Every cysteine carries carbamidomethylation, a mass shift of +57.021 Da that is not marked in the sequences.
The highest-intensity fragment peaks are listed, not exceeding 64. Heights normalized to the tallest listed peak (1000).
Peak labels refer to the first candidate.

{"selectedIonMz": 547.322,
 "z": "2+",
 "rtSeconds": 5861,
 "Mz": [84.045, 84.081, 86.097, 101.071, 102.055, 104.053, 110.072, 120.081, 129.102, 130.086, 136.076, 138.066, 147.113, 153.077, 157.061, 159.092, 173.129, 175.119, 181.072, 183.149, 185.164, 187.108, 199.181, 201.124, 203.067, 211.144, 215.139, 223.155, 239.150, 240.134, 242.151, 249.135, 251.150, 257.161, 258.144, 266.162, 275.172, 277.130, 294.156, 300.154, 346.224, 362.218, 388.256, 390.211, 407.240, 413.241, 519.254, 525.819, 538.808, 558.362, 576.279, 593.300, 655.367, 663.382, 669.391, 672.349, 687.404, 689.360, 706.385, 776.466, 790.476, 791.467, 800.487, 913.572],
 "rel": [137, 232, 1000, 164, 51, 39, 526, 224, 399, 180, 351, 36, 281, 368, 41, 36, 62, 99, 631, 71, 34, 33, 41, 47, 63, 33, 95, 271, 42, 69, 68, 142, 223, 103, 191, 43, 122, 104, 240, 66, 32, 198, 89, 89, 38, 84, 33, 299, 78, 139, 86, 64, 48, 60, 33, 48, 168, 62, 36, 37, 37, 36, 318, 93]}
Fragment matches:
* 147.11 = y1
* 275.17 = y2
* 388.26 = y3
* 558.36 = y5
* 687.40 = y6
* 800.49 = y7
* 913.57 = y8
* 181.07 = b1
* 294.16 = b2
* 407.24 = b3
* 593.30 = b5
* 706.39 = b6
* 129.10 = y1-H2O
* 130.09 = y1-NH3
* 257.16 = y2-H2O
* 258.14 = y2-NH3
* 669.39 = y6-H2O
* 153.08 = a1
* 266.16 = a2
* 538.81 = p-NH3++
* 242.15 = int(LQ)
* 300.15 = int(LEG)
* 413.24 = int(ILEG)
* 84.05 = immonium E-H2O
* 84.08 = immonium K-NH3
* 86.10 = immonium L/I
* 101.07 = immonium Q
* 102.06 = immonium E
* 110.07 = immonium H
Sequences that fit:
1. (carb)-HILEGLLQK (0.90)
Theoretical neutral mass: 1092.6291 Da
Matched intensity: 65%
Cleavages seen: 8 of 8
Protein: Uncharacterized protein (NEMVEDRAFT_v1g115630, A7SEW2)
Protein's organism: Nematostella vectensis
Measured neutral mass: 1092.629 Da

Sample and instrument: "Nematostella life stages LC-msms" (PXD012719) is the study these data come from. The biological source of the sample is Nematostella vectensis. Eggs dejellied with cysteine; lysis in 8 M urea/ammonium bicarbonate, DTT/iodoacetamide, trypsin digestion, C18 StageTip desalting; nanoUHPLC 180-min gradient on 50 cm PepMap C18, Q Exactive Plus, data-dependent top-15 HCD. Cleavage enzyme: trypsin. Fragmentation type: HCD.